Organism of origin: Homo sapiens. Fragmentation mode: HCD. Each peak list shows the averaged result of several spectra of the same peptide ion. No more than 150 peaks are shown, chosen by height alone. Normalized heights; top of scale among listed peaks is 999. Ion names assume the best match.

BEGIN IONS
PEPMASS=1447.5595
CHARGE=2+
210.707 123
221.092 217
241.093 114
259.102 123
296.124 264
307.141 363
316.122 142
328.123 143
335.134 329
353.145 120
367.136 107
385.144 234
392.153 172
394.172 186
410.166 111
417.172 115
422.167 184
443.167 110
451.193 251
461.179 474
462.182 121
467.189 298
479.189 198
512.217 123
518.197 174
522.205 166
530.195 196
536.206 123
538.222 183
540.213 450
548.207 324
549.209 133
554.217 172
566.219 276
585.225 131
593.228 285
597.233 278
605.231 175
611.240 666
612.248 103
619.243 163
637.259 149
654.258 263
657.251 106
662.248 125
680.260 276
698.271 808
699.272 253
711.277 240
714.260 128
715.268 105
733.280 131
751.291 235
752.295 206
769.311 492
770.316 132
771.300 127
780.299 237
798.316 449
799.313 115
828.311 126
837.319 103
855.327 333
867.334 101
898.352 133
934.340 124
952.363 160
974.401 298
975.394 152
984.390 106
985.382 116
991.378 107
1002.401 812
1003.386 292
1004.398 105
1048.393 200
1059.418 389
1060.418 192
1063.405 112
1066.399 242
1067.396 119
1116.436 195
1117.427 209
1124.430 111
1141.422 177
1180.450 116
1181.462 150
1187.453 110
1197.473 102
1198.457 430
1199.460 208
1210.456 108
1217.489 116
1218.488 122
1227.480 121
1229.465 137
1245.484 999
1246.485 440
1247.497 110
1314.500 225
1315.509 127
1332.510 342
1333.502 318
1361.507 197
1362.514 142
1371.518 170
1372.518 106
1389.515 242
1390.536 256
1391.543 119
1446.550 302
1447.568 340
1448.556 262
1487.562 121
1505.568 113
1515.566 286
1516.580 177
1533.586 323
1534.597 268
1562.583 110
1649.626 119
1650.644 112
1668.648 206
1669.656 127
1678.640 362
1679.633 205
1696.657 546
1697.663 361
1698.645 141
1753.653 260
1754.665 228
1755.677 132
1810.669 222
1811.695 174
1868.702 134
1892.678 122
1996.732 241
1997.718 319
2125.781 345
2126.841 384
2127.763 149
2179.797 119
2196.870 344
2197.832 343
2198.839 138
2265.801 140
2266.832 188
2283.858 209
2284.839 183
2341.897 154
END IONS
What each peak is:
- 296.12: y(3) +YGG
- 353.15: y(4) +G
- 410.17: y(5) +G
- 467.19: y(6) +G
- 554.22: y(7) +S
- 611.24: y(8) +G
- 698.27: y(9) +S
- 769.31: y(10) +A
- 898.35: y(11) +E
- 1141.42: y(14) +GGE
- 1198.46: y(15) +G
- 1361.51: y(16) +Y
- 1505.57: y(18) +GS
- 1562.58: y(19) +G
- 1649.63: y(20) +S
- 1892.68: y(23) +GGE
- 1390.54: y(34)^2
- 259.10: b(4)
- 316.12: b(5) +G
- 540.21: b(7) +SH
- 597.23: b(8) +G
- 654.26: b(9) +G
- 711.28: b(10) +G
- 798.32: b(11) +S
- 855.33: b(12) +G
- 1002.40: b(13) +F
- 1059.42: b(14) +G
- 1116.44: b(15) +G
- 1245.48: b(16) +E
- 1332.51: b(17) +S
- 1389.52: b(18) +G
- 1533.59: b(20) +GS
- 1696.66: b(21) +Y
- 1753.65: b(22) +G
- 1810.67: b(23) +G
- 934.34: b(24)^2 +G
- 1996.73: b(25) +E
- 2125.78: b(26) +E
- 1063.41: b(26)^2
- 2196.87: b(27) +A
- 2283.86: b(28) +S
- 335.13: y(4)-H2O
- 536.21: y(7)-H2O
- 593.23: y(8)-H2O
- 680.26: y(9)-H2O
- 751.29: y(10)-H2O
- 1066.40: y(13)-H2O
- 1180.45: y(15)-H2O
- 1487.56: y(18)-H2O
- 241.09: b(4)-H2O
- 385.14: b(6)-H2O
- 522.21: b(7)-H2O
- 780.30: b(11)-H2O
- 837.32: b(12)-H2O
- 984.39: b(13)-H2O
- 1227.48: b(16)-H2O
- 1314.50: b(17)-H2O
- 1371.52: b(18)-H2O
- 1515.57: b(20)-H2O
- 1678.64: b(21)-H2O
- 512.22: a(7)
- 770.32: a(11)
- 974.40: a(13)
- 1217.49: a(16)
- 1668.65: a(21)
- 1447.57: precursor^2
- 221.09: YG internal
- 612.25: y(8) M+1
- 699.27: y(9) M+1
- 752.30: y(10)-H2O M+1
- 799.31: b(11) M+1
- 975.39: a(13) M+1
- 985.38: b(13)-H2O M+1
- 1060.42: b(14) M+1
- 1067.40: y(13)-H2O M+1
- 1117.43: b(15) M+1
- 1181.46: y(15)-H2O M+1
- 1199.46: y(15) M+1
- 1218.49: a(16) M+1
- 1246.49: b(16) M+1
- 1247.50: b(16) M+2
- 1315.51: b(17)-H2O M+1
- 1333.50: b(17) M+1
- 1362.51: y(16) M+1
- 1372.52: b(18)-H2O M+1
- 1516.58: b(20)-H2O M+1
- 1534.60: b(20) M+1
- 1650.64: y(20) M+1
- 1669.66: a(21) M+1
- 1679.63: b(21)-H2O M+1
- 1697.66: b(21) M+1
- 1698.65: b(21) M+2
- 1754.67: b(22) M+1
- 1755.68: b(22) M+2
- 1811.70: b(23) M+1
- 1997.72: b(25) M+1
- 2284.84: b(28) M+1
Candidate sequences:
#1 GGSGGSHGGGSGFGGESGGSYGGGEEASGSGGGYGG [0.99]
Mods: none | Elemental formula: C114H160N38O52 | Calculated mass: 2893.1044 Da | Share of listed intensity explained: 72% | Backbone bonds with an ion: 29 of 35 | Protein: Keratin, type I cytoskeletal 9 (KRT9, P35527) | Position in protein: 580-615 | Order taken from the database: S3-G4, S6-H7, G19-S20, Y34-G36